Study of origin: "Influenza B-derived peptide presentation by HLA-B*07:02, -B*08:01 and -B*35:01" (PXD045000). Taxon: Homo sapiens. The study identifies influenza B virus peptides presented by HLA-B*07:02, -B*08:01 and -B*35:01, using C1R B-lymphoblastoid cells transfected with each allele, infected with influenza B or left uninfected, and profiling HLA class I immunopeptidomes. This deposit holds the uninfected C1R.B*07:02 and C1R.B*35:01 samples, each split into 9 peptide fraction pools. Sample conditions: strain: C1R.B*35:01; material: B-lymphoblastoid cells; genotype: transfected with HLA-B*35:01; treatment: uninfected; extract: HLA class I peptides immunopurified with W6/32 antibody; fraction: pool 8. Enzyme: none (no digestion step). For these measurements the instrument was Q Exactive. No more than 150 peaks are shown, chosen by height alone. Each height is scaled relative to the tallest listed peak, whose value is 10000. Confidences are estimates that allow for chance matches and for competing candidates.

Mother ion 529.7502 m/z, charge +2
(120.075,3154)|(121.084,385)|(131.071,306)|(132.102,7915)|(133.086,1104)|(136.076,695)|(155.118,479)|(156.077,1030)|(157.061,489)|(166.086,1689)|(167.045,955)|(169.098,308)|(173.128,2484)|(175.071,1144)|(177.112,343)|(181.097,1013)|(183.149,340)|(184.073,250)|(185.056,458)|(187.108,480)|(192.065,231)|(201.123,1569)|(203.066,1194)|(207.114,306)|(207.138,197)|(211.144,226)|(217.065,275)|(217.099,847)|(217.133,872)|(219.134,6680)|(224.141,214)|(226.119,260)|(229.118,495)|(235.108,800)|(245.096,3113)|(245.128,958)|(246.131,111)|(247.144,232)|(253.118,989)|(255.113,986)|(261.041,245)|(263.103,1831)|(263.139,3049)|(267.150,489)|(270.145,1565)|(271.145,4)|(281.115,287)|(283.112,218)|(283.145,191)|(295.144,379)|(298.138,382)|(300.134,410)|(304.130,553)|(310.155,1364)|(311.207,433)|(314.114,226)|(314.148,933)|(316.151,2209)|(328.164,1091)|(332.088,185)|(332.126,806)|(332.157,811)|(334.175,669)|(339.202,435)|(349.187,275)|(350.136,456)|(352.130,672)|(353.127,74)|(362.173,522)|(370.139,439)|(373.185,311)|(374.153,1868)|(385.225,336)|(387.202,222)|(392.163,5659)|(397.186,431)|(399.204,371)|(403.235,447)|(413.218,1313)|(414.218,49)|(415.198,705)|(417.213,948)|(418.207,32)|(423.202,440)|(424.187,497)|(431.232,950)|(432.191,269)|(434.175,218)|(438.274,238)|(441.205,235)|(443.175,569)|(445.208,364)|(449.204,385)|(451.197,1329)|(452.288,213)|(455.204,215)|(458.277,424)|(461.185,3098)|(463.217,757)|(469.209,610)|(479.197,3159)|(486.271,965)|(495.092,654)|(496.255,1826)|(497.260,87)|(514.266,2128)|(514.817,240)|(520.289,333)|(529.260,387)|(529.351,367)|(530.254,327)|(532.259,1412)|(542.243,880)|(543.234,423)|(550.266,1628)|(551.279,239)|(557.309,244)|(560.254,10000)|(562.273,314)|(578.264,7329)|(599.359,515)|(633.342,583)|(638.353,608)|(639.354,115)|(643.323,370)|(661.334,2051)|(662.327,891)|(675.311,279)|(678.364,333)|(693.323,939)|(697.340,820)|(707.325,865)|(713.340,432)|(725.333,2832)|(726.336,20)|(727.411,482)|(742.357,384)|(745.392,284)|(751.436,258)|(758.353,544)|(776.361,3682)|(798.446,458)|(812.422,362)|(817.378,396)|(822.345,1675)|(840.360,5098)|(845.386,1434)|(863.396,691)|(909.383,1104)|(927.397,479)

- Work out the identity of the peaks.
  132.102 -> y1 | 219.134 -> y2 | 245.096 -> b2 | 392.163 -> b3 | 479.197 -> b4 | 578.264 -> b5 | 725.333 -> b6 | 840.360 -> b7 | 927.397 -> b8 | 201.123 -> y2-18 | 316.151 -> y3-18 | 463.217 -> y4-18 | 181.097 -> b2-64 | 328.164 -> b3-64 | 374.153 -> b3-18 | 415.198 -> b4-64 | 461.185 -> b4-18 | 514.266 -> b5-64 | 560.254 -> b5-18 | 661.334 -> b6-64 | 707.325 -> b6-18 | 776.361 -> b7-64 | 822.345 -> b7-18 | 863.396 -> b8-64 | 909.383 -> b8-18 | 217.099 -> a2 | 550.266 -> a5 | 697.340 -> a6 | 169.098 -> int. SV-18 | 175.071 -> int. DS-28 | 185.056 -> int. DS-18 | 187.108 -> int. SV | 203.066 -> int. DS | 207.114 -> int. FS-28 | 217.133 -> int. PF-28 | 235.108 -> int. FS | 245.128 -> int. PF | 247.144 -> int. VF | 263.103 -> int. FD | 332.126 -> int. FDS-18 | 334.175 -> int. FSV | 350.136 -> int. FDS | 362.173 -> int. VFD | 431.232 -> int. PFSV | 449.204 -> int. SVFD | 693.323 -> int. PFSVFD | 246.131 -> int. PF iso1 | 726.336 -> b6 iso1

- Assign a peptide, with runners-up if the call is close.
  M[Oxidation]PFSVFDSL
Probability: 99%

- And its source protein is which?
  SEC23-interacting protein (SEC23IP, Q9Y6Y8), residues 286 to 294.